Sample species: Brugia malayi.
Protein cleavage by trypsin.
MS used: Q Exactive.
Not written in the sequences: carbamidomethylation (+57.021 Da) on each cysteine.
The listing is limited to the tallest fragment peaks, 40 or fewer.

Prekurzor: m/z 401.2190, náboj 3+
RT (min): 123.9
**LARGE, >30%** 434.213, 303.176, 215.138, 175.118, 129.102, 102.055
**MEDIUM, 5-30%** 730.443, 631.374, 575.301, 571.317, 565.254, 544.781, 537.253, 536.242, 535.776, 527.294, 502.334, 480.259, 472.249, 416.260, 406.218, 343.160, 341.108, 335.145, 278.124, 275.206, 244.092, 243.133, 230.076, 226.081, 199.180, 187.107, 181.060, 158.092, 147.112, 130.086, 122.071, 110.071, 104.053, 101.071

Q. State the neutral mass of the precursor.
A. By the relation M = (m/z − 1.00728) × 3, M is 1200.635 Da.

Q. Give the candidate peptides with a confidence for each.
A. IENDVENLKK, probability 99%

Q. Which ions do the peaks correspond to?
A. 147.112: y1; 275.206: y2; 502.334: y4; 631.374: y5; 730.443: y6; 480.259: y8 2+; 544.781: y9 2+; 243.133: b2; 129.102: y1-H2O; 130.086: y1-NH3; 535.776: y9-H2O 2+; 215.138: a2; 343.160: VEN internal; 102.055: Imm-E